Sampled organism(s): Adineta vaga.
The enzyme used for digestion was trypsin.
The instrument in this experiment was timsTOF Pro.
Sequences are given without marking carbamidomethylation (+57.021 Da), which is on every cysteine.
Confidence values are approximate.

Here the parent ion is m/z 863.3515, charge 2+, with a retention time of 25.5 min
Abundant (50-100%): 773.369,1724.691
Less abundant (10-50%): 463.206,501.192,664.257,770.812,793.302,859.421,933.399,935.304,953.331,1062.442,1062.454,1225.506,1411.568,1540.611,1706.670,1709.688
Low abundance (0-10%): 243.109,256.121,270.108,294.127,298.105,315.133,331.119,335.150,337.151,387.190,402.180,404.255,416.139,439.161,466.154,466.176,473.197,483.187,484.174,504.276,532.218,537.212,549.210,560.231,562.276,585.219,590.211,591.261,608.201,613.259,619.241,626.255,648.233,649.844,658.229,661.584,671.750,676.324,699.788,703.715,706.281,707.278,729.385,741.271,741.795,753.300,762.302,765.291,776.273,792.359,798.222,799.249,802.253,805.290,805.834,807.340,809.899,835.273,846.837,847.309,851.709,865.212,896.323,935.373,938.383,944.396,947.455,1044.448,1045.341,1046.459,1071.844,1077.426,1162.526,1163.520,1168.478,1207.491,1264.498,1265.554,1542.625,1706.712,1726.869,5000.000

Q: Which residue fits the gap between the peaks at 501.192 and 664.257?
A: Observed difference: 163.065. Matching residue: tyrosine (Y). Residue mass: 163.063.

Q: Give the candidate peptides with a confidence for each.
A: {"NAEGEYECPNVQCR": "99%"}

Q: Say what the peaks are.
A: y6 (773.369) | y9 (1225.506) | y7 (933.399) | y12 (1540.611) | y3 (463.206) | b8 (953.331) | y8 (1062.442) | b6 (664.257) | b5 (501.192) | y12++ (770.812) | b7 (793.302) | y11 (1411.568) | b8-H2O (935.304) | y5 (676.324) | b3-NH3 (298.105) | y4 (562.276) | a5 (473.197) | b7-NH3 (776.273) | y12-NH3++ (762.302) | b5-H2O (483.187) | y9++ (613.259) | b3 (315.133) | b5-NH3 (484.174) | y2 (335.150) | y11++ (706.281) | y8-H2O (1044.448) | y9-H2O (1207.491)

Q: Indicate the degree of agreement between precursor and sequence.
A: The mass error is +0.1 ppm, as the calculated m/z is 863.3514.

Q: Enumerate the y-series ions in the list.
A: y2, y3, y4, y5, y6, y7, y8, y9, y11 and y12.